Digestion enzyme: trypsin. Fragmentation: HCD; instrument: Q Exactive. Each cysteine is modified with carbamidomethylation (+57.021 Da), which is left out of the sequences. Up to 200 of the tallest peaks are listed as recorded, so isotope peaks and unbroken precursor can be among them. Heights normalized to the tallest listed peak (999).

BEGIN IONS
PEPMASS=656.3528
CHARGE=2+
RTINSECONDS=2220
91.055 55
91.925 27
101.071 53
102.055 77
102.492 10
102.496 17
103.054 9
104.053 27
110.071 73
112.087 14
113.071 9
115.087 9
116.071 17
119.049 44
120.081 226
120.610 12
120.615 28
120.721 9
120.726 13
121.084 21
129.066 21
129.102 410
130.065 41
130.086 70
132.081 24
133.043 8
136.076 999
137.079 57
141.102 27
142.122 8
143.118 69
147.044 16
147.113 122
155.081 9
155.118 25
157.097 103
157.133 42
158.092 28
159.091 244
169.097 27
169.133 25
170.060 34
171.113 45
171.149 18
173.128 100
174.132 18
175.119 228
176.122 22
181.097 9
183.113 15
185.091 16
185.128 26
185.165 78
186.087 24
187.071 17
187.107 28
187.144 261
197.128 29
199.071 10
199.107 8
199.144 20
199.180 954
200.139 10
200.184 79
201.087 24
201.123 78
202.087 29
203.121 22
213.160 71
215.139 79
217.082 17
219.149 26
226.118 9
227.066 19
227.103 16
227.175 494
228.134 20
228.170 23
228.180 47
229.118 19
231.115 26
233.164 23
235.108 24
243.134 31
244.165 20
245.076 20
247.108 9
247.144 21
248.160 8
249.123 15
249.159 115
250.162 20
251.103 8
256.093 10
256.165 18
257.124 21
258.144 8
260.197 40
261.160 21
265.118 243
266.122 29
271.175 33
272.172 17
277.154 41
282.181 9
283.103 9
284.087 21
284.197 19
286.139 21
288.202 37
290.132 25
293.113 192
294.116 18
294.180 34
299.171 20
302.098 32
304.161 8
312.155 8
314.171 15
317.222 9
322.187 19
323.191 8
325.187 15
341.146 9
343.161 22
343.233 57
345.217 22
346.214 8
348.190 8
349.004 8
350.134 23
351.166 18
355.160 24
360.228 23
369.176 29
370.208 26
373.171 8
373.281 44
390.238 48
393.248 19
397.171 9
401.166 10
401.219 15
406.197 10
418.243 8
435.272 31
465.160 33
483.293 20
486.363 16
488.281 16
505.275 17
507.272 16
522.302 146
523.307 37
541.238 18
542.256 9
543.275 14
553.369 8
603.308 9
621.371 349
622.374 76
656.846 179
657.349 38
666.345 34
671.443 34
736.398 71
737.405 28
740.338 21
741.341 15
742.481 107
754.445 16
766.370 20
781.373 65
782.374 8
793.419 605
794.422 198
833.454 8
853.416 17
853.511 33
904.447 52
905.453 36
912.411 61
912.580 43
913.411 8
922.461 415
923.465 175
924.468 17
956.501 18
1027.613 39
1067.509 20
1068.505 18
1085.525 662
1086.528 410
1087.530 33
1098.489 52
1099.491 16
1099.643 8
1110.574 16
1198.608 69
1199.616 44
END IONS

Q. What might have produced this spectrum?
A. LLYEGDVSFLR (high)

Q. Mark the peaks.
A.
m/z 102.055: immonium E
m/z 112.087: immonium R-NH3
m/z 120.081: immonium F
m/z 136.076: immonium Y
m/z 137.079: immonium Y 13C
m/z 158.092: y1-NH3
m/z 169.097: int VS-H2O
m/z 175.119: y1
m/z 176.122: y1 13C
m/z 187.071: int EG
m/z 187.107: int VS
m/z 199.180: a2
m/z 200.184: a2 13C
m/z 227.175: b2
m/z 228.180: b2 13C
m/z 233.164: int FL-CO
m/z 235.108: int SF
m/z 249.159: int LY-CO
m/z 250.162: int LY-CO 13C
m/z 261.160: int FL
m/z 265.118: int YE-CO
m/z 266.122: int YE-CO 13C
m/z 271.175: y2-NH3
m/z 277.154: int LY
m/z 284.087: int EGD-H2O
m/z 288.202: y2
m/z 293.113: int YE
m/z 294.116: int YE 13C
m/z 302.098: int EGD
m/z 348.190: int SFL
m/z 350.134: int YEG
m/z 390.238: b3
m/z 406.197: int LYE
m/z 418.243: y3-NH3
m/z 435.272: y3
m/z 465.160: int YEGD
m/z 505.275: y4-NH3
m/z 522.302: y4
m/z 523.307: y4 13C
m/z 621.371: y5
m/z 622.374: y5 13C
m/z 736.398: y6
m/z 737.405: y6 13C
m/z 793.419: y7
m/z 794.422: y7 13C
m/z 904.447: y8-H2O
m/z 905.453: y8-H2O 13C
m/z 922.461: y8
m/z 923.465: y8 13C
m/z 924.468: y8 13C2
m/z 1067.509: y9-H2O
m/z 1068.505: y9-H2O 13C
m/z 1085.525: y9
m/z 1086.528: y9 13C
m/z 1087.530: y9 13C2
m/z 1198.608: y10
m/z 1199.616: y10 13C
Another precursor seems to contribute: GVEDGIANAILIK, 2+, precursor 656.88. Ions: y1 147.113, b2 157.097, y2 260.197, b3 286.139, y3 373.281, b4 401.166, y4 486.363, y6 671.443, y7 742.481, y9 912.580, y10 1027.613